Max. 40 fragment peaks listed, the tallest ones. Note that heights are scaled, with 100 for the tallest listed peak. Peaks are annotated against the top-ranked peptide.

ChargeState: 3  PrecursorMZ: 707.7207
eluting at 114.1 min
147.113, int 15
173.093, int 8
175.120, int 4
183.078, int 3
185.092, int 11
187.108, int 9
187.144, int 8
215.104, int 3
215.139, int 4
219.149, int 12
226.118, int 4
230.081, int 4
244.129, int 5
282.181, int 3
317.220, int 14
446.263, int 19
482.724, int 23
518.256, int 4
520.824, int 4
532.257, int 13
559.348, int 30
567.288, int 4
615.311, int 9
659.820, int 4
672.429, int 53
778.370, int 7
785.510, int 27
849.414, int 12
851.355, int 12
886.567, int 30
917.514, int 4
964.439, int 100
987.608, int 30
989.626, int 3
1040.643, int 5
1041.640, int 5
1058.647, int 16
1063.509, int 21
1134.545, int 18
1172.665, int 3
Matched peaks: 147.113: y(1)+ +K, 317.220: y(3)+ +GI, 446.263: y(4)+ +E, 559.348: y(5)+ +L, 672.429: y(6)+ +I, 785.510: y(7)+ +L, 886.567: y(8)+ +T, 987.608: y(9)+ +T, 1058.647: y(10)+ +A, 215.139: b(2)+ +IT, 615.311: b(5)+ +RED, 778.370: b(6)+ +Y, 849.414: b(7)+ +A, 964.439: b(8)+ +D, 482.724: b(8)++, 1063.509: b(9)+ +V, 532.257: b(9)++, 1134.545: b(10)+ +A, 1040.643: y(10)-H2O+, 520.824: y(10)-H2O++, 659.820: b(12)-H2O++, 187.144: a(2)+, 173.093: int. AT, 187.108: int. DV-CO, 215.104: int. DV, 1041.640: y(10)-H2O+ isotope
What it could be: {"ITREDYADVATTLILEGIK": 0.99}
Molecular formula: C94H157N23O32
Monoisotopic mass: 2120.1365 Da
Error: +1.8 ppm
Share of listed intensity explained: 86%
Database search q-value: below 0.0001
From protein: Transcriptional regulator, TetR family (Pden_4802, A1BBG9)
Precursor neutral mass: 2120.140 Da
Order taken from the database: I1-T2, R3-D5, G17-I18

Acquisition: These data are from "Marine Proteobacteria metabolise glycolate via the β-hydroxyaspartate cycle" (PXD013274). Species sampled: Paracoccus denitrificans PD1222. Recorded for this sample: strain: PD1222; material: cells; time: mid-exponential phase; extract: SDS lysate, tryptic peptides (SP3). Protein digestion was performed with trypsin. Data were collected on Q Exactive.